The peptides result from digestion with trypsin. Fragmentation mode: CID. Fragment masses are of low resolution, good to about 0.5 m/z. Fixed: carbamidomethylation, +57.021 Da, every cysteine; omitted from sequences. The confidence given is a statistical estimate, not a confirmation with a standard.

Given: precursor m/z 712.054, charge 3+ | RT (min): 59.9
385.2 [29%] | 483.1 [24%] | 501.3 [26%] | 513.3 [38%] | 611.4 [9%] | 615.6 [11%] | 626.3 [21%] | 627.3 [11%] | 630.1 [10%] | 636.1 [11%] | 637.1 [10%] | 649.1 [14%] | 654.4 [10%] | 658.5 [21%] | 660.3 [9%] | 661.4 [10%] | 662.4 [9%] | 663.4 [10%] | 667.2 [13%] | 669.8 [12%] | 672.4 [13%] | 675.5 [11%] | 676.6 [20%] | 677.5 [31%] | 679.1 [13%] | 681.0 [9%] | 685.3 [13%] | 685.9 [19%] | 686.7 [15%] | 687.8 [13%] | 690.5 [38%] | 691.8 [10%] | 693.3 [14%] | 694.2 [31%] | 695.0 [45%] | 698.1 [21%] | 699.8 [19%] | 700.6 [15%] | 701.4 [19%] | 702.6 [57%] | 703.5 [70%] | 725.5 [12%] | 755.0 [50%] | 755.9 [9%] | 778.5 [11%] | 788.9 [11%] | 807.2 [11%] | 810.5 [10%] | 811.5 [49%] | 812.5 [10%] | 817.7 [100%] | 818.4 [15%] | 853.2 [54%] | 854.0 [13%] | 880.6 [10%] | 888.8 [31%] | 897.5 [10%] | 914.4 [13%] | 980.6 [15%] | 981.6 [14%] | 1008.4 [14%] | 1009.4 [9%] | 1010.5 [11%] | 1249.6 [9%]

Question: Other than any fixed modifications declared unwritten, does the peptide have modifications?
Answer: Modifications to report: none.

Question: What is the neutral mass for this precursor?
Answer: 2133.140 Da, the result of (m/z minus 1.00728) times 3.

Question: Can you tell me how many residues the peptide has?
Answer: The peptide has 22 residues.

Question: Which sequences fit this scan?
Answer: ATSVAAPAAPSGAEEVVLQPIR
Confidence: almost certain, 99%
Not ruled out: n/a

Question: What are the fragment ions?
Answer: y3 385.2, b6 501.3, y4 513.3, y5 626.3, y5 M+1 627.3, y13++ 698.1, y6 725.5, b17++ 755.0, b18++ 811.5, y16++ 817.7, y17++ 853.2, y18++ 888.8, b21++ 980.6

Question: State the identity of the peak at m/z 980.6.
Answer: Peak at m/z 980.6, assigned b21++: the first 21 residues (ATSVAAPAAPSGAEEVVLQPI), charge 2+.